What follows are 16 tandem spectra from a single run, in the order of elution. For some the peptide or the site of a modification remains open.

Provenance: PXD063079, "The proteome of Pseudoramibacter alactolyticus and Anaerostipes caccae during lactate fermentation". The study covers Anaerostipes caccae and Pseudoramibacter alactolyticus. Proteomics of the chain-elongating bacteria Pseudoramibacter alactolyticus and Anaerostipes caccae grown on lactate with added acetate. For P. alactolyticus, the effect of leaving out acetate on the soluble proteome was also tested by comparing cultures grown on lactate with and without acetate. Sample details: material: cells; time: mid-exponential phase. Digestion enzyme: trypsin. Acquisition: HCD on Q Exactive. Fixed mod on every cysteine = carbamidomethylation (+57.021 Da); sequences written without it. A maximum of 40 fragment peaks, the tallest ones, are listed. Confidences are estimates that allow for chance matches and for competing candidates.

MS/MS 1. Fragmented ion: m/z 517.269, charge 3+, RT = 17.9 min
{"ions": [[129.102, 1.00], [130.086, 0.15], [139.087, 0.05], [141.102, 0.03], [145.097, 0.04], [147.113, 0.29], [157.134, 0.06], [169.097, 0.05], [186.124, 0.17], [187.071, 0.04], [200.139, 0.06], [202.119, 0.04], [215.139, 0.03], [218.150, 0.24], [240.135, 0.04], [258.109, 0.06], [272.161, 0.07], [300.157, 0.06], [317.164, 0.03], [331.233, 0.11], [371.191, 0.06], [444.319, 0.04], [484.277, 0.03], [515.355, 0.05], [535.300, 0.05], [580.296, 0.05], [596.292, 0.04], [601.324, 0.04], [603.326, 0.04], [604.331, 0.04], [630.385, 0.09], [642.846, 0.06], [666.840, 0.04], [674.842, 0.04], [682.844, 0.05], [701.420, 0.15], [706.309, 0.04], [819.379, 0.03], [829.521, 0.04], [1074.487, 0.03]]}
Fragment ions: y1 147.113 | y2 218.150 | y3 331.233 | y4 444.319 | y5 515.355 | y6 630.385 | y7 701.420 | y8 829.521 | y11^2 601.324 | y12^2 682.844 | b2 186.124 | y1-H2O 129.102 | y1-NH3 130.086 | y2-H2O 200.139 | y10-NH3^2 535.300 | b2-NH3 169.097 | int(AD) 187.071 | int(QE) 258.109 | int(DAI) 300.157 | int(ADAI) 371.191
Proposed sequence: GKM(diox)DQEKADAILAK
Confidence: leaning
Also possible: -
Precursor neutral mass: 1548.785 Da

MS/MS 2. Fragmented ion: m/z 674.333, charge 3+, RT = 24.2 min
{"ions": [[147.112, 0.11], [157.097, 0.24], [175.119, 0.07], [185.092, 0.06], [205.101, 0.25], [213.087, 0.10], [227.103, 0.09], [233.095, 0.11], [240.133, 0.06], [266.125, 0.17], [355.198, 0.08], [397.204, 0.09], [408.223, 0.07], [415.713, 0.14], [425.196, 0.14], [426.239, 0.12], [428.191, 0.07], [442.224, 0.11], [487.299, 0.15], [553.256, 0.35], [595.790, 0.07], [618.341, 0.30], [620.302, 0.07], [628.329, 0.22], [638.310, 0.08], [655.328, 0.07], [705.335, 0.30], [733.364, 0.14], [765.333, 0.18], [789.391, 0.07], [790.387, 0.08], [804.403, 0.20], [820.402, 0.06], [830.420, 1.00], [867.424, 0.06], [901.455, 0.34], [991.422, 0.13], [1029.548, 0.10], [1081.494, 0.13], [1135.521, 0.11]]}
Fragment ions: y1 175.119 | y5 487.299 | y6 618.341 | y7 733.364 | y8 830.420 | y8^2 415.713 | y9 901.455 | y10 1029.548 | y12^2 628.329 | b4 425.196 | b5 553.256 | b7 765.333 | b9 991.422 | b11^2 595.790 | y9-H2O^2 442.224 | y15-H2O^2 789.391 | a4 397.204 | int(PD-CO) 185.092 | int(PD) 213.087 | int(PE) 227.103 | int(HQ) 266.125 | int(PEK) 355.198 | int(PDPEKA) 638.310
Proposed sequence: GMVHQPDPEKAPDMAAGLR selected as M+1
Confidence: confident
Also possible: -
Precursor neutral mass: 2019.977 Da (M+1 peak); Residues the ladder does not order: G1-H4, P6-D7, P8-E9, A15-L18

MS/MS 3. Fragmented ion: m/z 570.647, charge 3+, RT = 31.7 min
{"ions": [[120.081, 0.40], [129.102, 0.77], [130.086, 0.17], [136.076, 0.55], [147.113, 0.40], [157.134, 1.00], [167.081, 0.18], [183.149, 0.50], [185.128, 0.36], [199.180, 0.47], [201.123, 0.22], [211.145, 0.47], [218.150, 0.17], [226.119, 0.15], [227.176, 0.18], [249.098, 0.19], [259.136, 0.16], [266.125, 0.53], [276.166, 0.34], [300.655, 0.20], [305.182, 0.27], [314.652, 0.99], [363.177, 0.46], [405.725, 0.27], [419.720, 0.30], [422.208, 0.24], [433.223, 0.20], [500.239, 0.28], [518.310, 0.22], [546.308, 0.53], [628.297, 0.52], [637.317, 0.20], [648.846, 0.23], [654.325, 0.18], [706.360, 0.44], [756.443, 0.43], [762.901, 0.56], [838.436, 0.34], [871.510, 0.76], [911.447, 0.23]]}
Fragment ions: y1 147.113 | y2 218.150 | y3 305.182 | y8 911.447 | y12^2 648.846 | y13^2 706.360 | y14^2 762.901 | b2 185.128 | y1-H2O 129.102 | y1-NH3 130.086 | y2-NH3 201.123 | a2 157.134 | Y immonium 136.076
Proposed sequence: ALLDSGLKDNTYISAK selected as M+1
Confidence: fairly confident
Also possible: -
Precursor neutral mass: 1708.919 Da (M+1 peak); Residues the ladder does not order: A1-L2, S5-K8, D9-I13

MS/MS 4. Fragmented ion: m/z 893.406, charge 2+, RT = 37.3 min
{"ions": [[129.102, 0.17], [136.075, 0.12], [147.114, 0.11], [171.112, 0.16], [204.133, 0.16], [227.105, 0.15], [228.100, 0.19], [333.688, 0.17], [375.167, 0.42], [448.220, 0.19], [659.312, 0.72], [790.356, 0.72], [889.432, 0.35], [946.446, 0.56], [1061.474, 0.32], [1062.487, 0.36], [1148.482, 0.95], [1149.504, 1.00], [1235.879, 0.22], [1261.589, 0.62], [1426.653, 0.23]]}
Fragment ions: y6 659.312 | y7 790.356 | y8 889.432 | y9 946.446 | y10 1061.474 | y12 1261.589 | b3-H2O 228.100 | b4-H2O 375.167 | y10+i 1062.487
Proposed sequence: SASFMISDGVMPSNEGR selected as M+1
Confidence: fairly confident
Also possible: -
Precursor neutral mass: 1784.797 Da (M+1 peak); Residues the ladder does not order: S1-M5, I6-S7, P12-R17

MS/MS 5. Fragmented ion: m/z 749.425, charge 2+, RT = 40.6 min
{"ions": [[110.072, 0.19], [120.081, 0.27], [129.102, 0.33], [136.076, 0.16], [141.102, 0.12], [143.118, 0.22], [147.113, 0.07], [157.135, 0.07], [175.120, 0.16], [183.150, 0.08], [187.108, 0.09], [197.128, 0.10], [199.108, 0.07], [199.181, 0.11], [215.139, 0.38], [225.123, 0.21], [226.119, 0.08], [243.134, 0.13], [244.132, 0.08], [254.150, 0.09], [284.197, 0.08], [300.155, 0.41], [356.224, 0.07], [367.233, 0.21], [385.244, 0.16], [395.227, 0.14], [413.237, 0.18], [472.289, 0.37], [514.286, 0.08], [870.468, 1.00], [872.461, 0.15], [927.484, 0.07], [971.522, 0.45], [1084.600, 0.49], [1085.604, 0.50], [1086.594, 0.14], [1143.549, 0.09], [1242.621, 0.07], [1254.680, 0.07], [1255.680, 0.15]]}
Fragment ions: y1 175.120 | y4 472.289 | y8 870.468 | y9 971.522 | y10 1084.600 | y12 1254.680 | b2 243.134 | b3 300.155 | b4 413.237 | b2-H2O 225.123 | b4-H2O 395.227 | a2 215.139 | a4 385.244 | int(SV) 187.108 | int(PV) 197.128 | int(TP) 199.108 | int(LGI) 284.197 | y10+i 1085.604 | y12+i 1255.680
Proposed sequence: ELGILTPSVDTPVR selected as M+1
Confidence: confident
Also possible: -
Precursor neutral mass: 1496.835 Da (M+1 peak); Residues the ladder does not order: E1-L2, P7-D10, T11-V13

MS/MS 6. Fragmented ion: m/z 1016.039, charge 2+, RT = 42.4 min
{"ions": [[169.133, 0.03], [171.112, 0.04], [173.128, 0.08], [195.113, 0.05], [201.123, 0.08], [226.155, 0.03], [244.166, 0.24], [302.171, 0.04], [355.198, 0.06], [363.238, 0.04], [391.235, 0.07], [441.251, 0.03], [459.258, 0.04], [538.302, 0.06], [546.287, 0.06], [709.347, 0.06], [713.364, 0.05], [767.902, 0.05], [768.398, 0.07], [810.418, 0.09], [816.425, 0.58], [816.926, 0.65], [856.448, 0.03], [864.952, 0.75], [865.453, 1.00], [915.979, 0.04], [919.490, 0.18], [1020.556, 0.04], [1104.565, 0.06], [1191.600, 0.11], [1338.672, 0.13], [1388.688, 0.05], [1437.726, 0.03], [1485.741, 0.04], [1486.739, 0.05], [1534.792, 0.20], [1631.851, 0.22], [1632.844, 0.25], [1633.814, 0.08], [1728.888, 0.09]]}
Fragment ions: y2 244.166 | y4 459.258 | y5 546.287 | y6 709.347 | y8 919.490 | y10 1104.565 | y11 1191.600 | y12 1338.672 | y13 1437.726 | y14 1534.792 | y14^2 767.902 | y15 1631.851 | y15^2 816.425 | y16 1728.888 | y16^2 864.952 | b2 201.123 | b3 302.171 | y2-H2O 226.155 | y3-NH3 355.198 | y4-H2O 441.251 | y16-NH3^2 856.448 | a2 173.128 | int(PP) 195.113 | int(PPPV) 391.235 | int(PPPVF) 538.302 | y14^2+i 768.398 | y15^2+i 816.926 | y16^2+i 865.453 | y15+i 1632.844
Proposed sequence: SITPPPVFSGQPIYSSQPK selected as M+1
Confidence: confident
Also possible: -
Precursor neutral mass: 2030.063 Da (M+1 peak); Residues the ladder does not order: S1-I2, G10-Q11, P12-I13, S16-Q17, P18-K19

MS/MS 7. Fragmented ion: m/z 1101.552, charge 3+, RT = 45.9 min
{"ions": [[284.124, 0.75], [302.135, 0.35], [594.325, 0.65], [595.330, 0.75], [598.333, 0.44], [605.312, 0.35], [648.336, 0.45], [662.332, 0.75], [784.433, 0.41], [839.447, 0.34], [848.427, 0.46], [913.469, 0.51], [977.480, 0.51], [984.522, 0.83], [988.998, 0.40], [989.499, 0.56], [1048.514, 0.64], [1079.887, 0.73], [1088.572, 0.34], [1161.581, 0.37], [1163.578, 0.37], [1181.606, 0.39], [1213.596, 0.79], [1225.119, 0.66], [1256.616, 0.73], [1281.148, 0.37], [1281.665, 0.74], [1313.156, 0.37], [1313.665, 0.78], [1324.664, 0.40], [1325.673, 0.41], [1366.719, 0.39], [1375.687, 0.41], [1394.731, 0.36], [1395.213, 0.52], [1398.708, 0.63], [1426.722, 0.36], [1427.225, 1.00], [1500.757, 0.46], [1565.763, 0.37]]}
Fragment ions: y5 605.312 | y6 662.332 | y8 848.427 | y9 977.480 | y10 1048.514 | y11 1161.581 | y12 1324.664 | y24^2 1256.616 | y25^2 1313.156 | b3 302.135 | b15 1426.722 | b20^2 988.998 | y6-CH4SO 598.333 | y8-CH4SO 784.433 | y13-CH4SO 1375.687 | b3-H2O 284.124 | a15 1398.708 | b20^2+i 989.499 | y25^2+i 1313.665 | y12+i 1325.673
Proposed sequence: ATEFGGLISGEHGIGHGKLDYLAESVGPVSM(ox)R selected as M+2
Confidence: leaning
Also possible: ATEFGGLISGEHGIGHGKLDYLAESVGP(ox)VSMR selected as M+2 - doubtful
Too few site-determining ions to place the modification firmly.
Precursor neutral mass: 3301.634 Da (M+2 peak)

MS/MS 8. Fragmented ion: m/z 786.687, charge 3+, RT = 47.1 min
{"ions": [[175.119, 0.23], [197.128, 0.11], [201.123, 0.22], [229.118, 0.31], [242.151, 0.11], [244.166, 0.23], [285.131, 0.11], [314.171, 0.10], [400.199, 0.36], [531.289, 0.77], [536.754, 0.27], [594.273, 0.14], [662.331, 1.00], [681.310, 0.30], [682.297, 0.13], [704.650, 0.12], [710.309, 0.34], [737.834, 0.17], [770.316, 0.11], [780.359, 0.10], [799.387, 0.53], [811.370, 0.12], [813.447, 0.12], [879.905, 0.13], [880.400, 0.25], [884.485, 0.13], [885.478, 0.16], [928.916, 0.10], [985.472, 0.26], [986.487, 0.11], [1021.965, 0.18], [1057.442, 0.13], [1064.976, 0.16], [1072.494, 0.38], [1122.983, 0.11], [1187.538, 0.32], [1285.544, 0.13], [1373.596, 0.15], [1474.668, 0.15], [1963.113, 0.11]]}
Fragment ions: y1 175.119 | y5 531.289 | y6 662.331 | y7 799.387 | y7^2 400.199 | y8 985.472 | y9 1072.494 | y9^2 536.754 | y10 1187.538 | y10^2 594.273 | y11 1373.596 | y12 1474.668 | y12^2 737.834 | y13^2 811.370 | y14^2 879.905 | y17^3 681.310 | y18^2 1064.976 | b2 229.118 | b11 1285.544 | a2 201.123 | parent-H2O^3 780.359 | y14^2+i 880.400
Proposed sequence: IDSPADHFTWN(deam)SWHMGGLER selected as M+1
Confidence: fairly confident
Also possible: -
Precursor neutral mass: 2357.039 Da (M+1 peak); Residues the ladder does not order: I1-D2, P4-D6, G16-E19

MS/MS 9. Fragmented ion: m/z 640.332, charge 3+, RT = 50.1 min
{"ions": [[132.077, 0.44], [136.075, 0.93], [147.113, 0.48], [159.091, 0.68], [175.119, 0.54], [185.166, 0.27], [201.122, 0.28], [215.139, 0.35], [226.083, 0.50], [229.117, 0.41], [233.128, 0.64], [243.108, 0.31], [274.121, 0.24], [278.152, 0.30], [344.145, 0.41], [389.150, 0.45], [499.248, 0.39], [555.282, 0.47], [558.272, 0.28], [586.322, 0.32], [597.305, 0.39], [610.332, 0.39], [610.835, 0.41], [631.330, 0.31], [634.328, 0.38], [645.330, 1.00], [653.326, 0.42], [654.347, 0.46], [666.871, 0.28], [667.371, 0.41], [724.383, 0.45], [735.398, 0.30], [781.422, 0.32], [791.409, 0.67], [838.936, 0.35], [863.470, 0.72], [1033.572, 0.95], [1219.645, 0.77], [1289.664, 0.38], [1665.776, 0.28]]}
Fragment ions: y1 147.113 | y2 278.152 | y5 634.328 | y7 863.470 | y9 1033.572 | y10 1219.645 | y10^2 610.332 | y11^2 666.871 | y12^2 724.383 | b2 243.108 | b2-NH3 226.083 | int(DLD) 344.145 | W immonium 159.091 | y10^2+i 610.835 | y11^2+i 667.371
Proposed sequence: NQDLDLWGITKDQLMK selected as M+1
Confidence: confident
Also possible: -
Precursor neutral mass: 1917.974 Da (M+1 peak); Residues the ladder does not order: N1-Q2, D3-L4, G8-I9, T10-K11, D12-L14

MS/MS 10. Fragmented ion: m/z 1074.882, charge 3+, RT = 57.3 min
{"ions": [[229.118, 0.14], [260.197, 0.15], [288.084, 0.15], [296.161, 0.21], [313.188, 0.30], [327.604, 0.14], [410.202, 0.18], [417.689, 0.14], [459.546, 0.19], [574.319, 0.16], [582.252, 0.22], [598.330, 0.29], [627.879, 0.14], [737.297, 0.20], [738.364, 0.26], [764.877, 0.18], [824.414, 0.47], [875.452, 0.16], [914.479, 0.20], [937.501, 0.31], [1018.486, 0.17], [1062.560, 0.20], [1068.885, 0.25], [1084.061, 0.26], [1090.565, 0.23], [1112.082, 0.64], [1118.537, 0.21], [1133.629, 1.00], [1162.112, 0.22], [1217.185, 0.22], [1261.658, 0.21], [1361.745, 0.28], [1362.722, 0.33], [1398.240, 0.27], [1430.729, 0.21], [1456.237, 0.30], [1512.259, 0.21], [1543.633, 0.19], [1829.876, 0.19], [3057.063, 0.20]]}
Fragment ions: y2 260.197 | y5 574.319 | y7 824.414 | y8 937.501 | y10 1133.629 | y12 1361.745 | y16^2 914.479 | y19^2 1084.061 | y21^2 1162.112 | y23^2 1261.658 | y28^2 1512.259 | b3 313.188 | b3-NH3 296.161 | b4-H2O 410.202 | b6-H2O 582.252 | parent-H2O^3 1068.885 | int(ID) 229.118 | int(DGD) 288.084
Proposed sequence: QAIDGDTAQVGPQ(deam)ISEHLDIPVISYAQDIK
Confidence: leaning
Also possible: QAIDGDTAQ(deam)VGPQISEHLDIPVISYAQDIK - doubtful
Too few site-determining ions to place the modification firmly.
Precursor neutral mass: 3221.624 Da

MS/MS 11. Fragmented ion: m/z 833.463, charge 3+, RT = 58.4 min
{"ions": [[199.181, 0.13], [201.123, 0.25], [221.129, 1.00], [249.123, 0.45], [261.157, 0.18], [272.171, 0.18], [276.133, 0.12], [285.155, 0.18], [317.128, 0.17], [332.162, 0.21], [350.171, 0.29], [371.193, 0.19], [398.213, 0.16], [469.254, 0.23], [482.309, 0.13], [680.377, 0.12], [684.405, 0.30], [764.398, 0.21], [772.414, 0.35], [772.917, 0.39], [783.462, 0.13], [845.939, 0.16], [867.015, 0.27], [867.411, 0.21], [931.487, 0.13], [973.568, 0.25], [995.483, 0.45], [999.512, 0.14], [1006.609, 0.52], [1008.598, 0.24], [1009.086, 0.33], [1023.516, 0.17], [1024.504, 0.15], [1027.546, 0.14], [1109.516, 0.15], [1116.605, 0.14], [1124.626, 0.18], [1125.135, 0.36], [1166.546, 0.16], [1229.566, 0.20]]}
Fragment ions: y2 261.157 | y3 398.213 | y4 469.254 | y9 1006.609 | y18^2 1008.598 | y20^2 1124.626 | b2 249.123 | b3 350.171 | b3-H2O 332.162 | a2 221.129 | int(ANV) 285.155 | int(MAN) 317.128 | int(IQE) 371.193 | y20^2+i 1125.135
Proposed sequence: TFTMANVIQELNKPTLIIAHNK selected as M+2
Confidence: tentative
Also possible: TFTMANVIQELN(deam)KPTLIIAHNK selected as M+1 - doubtful; TFTMAN(deam)VIQELNKPTLIIAHNK selected as M+1 - doubtful; TFTMANVIQ(deam)ELNKPTLIIAHNK selected as M+1 - doubtful
The extra dalton could be deamidation or an isotope peak.
Precursor neutral mass: 2497.367 Da (M+2 peak)

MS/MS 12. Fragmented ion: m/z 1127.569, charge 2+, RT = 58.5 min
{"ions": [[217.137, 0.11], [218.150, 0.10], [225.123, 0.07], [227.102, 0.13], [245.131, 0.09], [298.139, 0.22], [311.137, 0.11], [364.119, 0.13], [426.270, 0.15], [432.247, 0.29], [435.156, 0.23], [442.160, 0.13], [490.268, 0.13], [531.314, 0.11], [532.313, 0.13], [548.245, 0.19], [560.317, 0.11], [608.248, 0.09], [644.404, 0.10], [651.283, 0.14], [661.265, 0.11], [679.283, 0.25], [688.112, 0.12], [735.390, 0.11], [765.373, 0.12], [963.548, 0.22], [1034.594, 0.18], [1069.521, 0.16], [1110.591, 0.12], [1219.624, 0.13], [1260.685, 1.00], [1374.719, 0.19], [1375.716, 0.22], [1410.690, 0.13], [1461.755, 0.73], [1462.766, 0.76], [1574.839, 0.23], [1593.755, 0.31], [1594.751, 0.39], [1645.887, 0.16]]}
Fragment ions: y2 218.150 | y4 432.247 | y5 531.314 | y6 644.404 | y9 963.548 | y10 1034.594 | y12 1260.685 | y13 1374.719 | y14 1461.755 | y15 1574.839 | y16 1645.887 | b2 245.131 | b5 608.248 | b6 679.283 | b6-H2O 661.265 | a2 217.137 | a6 651.283 | int(PE) 227.102 | int(PEA) 298.139 | int(SEM(ox)) 364.119 | int(SEM(ox)A) 435.156 | y5+i 532.313 | y13+i 1375.716 | y14+i 1462.766
Proposed sequence: MLSEM(ox)AISNPEAFTALVDVAK selected as M+1
Confidence: confident
Also possible: -
Precursor neutral mass: 2253.123 Da (M+1 peak); Residues the ladder does not order: M1-L2, S3-M5, P10-E11, F13-A15, D18-V19, A20-K21

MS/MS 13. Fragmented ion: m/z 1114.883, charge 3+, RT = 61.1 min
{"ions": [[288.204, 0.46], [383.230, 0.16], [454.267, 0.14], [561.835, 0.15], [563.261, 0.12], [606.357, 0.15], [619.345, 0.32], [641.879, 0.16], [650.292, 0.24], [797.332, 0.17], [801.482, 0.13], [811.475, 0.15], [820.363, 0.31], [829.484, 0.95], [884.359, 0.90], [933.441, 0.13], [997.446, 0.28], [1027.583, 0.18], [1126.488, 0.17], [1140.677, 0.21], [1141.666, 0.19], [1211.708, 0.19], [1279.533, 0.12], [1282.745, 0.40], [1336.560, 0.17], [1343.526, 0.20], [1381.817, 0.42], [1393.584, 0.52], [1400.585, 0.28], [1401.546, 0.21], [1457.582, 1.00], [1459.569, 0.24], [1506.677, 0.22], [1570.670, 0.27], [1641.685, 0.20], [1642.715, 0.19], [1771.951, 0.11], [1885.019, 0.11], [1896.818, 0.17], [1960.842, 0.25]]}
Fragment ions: y2 288.204 | y4 563.261 | y5 650.292 | y6 797.332 | y7 884.359 | y8 997.446 | y9 1126.488 | y11 1343.526 | y13 1457.582 | y14 1570.670 | y15 1641.685 | y18 1960.842 | b5 619.345 | b7 829.484 | b9 1027.583 | b10 1140.677 | b11 1211.708 | b11^2 606.357 | b12 1282.745 | b12^2 641.879 | b13 1381.817 | b17 1771.951 | y7-CH4SO 820.363 | y12-CH4SO 1336.560 | y13-CH4SO 1393.584 | y14-CH4SO 1506.677 | y18-CH4SO 1896.818 | b4-H2O 454.267 | b7-H2O 811.475 | b10-H2O^2 561.835 | int(PTIA) 383.230
Proposed sequence: KLETFPIPTIAAVN(deam)GFALGGGCEISM(ox)SCDIR selected as M+1
Confidence: fairly confident
Also possible: -
Precursor neutral mass: 3341.627 Da (M+1 peak); Residues the ladder does not order: K1-F5, P6-I7, P8-T9, N14-F16, G21-C22, C28-D29, I30-R31

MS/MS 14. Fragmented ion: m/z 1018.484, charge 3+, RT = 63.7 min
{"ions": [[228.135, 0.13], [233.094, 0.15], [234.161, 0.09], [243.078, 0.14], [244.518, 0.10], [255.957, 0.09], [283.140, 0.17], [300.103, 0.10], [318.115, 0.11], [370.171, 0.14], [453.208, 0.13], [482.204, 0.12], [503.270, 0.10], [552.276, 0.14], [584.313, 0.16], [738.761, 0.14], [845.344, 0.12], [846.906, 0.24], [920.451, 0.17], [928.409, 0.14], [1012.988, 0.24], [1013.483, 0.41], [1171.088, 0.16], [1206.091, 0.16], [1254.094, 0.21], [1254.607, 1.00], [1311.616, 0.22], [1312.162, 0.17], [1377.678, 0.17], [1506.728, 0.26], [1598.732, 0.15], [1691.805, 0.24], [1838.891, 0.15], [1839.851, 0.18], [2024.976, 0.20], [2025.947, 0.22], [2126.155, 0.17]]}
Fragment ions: y4 552.276 | y12 1377.678 | y15 1691.805 | y16 1838.891 | y17 2024.976 | y17^2 1012.988 | y21^2 1206.091 | y22^2 1254.607 | y23^2 1311.616 | b3 318.115 | b2-H2O 243.078 | b3-H2O 300.103 | a2 233.094 | int(LN) 228.135 | int(NPA) 283.140 | y17^2+i 1013.483
Proposed sequence: EMGLNPAN(deam)SIWFWGAGTRPALDDFEEK selected as M+1
Confidence: fairly confident
Also possible: -
Precursor neutral mass: 3052.430 Da (M+1 peak); Residues the ladder does not order: E1-G3, A7-I10, W13-A15, G16-D23, F24-K27

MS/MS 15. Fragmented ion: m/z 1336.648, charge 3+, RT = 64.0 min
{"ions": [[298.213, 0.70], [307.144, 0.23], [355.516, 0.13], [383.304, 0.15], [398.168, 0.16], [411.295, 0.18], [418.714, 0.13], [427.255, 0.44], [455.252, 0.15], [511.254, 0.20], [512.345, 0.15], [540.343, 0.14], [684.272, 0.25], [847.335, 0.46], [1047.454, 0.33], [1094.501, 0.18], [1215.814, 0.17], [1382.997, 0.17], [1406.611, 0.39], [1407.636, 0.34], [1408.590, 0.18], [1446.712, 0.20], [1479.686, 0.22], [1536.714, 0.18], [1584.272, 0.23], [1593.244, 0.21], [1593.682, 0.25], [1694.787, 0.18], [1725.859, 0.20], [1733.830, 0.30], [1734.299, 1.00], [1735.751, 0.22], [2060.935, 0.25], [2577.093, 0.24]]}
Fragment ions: y2 307.144 | y5 684.272 | y6 847.335 | y8 1047.454 | y11 1406.611 | y31^2 1734.299 | b3 298.213 | b4 411.295 | b5 540.343 | a4 383.304 | a5 512.345 | int(ALLE) 427.255 | int(SIYF) 511.254
Proposed sequence: IALLEPGEN(deam)ITVEGTLFNSGTEKGEPYVSIYFDDCK selected as M+1
Confidence: doubtful
Also possible: IALLEPGENITVEGTLFN(deam)SGTEKGEPYVSIYFDDCK selected as M+1 - doubtful
Precursor neutral mass: 4006.922 Da (M+1 peak)

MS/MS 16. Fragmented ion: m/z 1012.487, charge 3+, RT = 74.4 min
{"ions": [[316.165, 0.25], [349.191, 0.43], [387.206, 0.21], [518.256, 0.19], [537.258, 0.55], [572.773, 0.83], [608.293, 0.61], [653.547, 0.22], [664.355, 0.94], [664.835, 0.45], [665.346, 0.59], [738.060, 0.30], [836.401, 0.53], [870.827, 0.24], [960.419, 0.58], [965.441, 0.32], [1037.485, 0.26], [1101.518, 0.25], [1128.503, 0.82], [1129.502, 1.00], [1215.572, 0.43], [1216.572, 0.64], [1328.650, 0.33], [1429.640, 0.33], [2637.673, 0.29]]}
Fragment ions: y3 349.191 | y6 664.355 | y8 836.401 | y9 965.441 | y10 1128.503 | y13 1429.640 | b9 960.419 | b12 1215.572 | b13 1328.650 | int(PFA) 316.165 | int(PFAA) 387.206 | y10+i 1129.502 | b12+i 1216.572
Proposed sequence: TPVSETDTEIAALYLDSVYEGDPFAAMK selected as M+2
Confidence: fairly confident
Also possible: -
Precursor neutral mass: 3034.439 Da (M+2 peak); Residues the ladder does not order: T1-E9, I10-A12, Y14-L15, D16-V18, G21-D22, P23-A25, A26-K28